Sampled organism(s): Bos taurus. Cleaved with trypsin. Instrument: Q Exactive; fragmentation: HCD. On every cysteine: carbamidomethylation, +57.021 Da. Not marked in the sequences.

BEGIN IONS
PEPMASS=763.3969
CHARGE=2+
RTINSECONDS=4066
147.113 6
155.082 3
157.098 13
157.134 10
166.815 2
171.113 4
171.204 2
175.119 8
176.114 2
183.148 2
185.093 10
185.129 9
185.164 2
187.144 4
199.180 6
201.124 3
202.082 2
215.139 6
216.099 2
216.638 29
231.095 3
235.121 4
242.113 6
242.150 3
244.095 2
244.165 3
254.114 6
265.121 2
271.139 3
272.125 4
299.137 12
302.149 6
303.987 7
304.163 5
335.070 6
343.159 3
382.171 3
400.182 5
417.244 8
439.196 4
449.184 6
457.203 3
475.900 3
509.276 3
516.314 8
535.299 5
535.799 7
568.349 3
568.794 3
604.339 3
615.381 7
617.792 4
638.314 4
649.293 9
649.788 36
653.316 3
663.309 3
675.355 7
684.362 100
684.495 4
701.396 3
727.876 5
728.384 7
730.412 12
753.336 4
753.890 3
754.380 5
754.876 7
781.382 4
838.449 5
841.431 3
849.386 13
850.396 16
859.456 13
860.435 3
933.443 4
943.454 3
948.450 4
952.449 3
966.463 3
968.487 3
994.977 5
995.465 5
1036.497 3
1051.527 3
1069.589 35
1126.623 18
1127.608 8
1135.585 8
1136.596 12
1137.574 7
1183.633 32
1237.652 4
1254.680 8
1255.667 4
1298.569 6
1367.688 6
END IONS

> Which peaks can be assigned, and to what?
175.119 y1; 304.163 y2; 417.244 y3; 516.314 y4; 615.381 y5; 730.412 y6; 859.456 y7; 1069.589 y9; 535.299 y9^2; 1126.623 y10; 1183.633 y11; 1254.680 y12; 684.362 y13^2; 727.876 y14^2; 272.125 b3; 343.159 b4; 400.182 b5; 457.203 b6; 841.431 y7-18; 1237.652 y12-17; 675.355 y13-18^2; 254.114 b3-18; 382.171 b5-18; 439.196 b6-18; 754.380 prec-18^2; 754.876 prec-17^2; 155.082 int(GP); 157.098 int(P[+15.9949]A-28); 185.093 int(P[+15.9949]A); 242.113 int(P[+15.9949]AG); 299.137 int(P[+15.9949]AGG); 509.276 int(P[+15.9949]AGGPL)

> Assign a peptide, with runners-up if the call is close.
1. ASP[+15.9949]AGGPLEDVVIER 0.90

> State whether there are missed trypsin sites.
No missed cleavages.

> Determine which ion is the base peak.
The ion observed at m/z 684.362 is y13^2. It represents the last 13 residues (PAGGPLEDVVIER), charge 2+.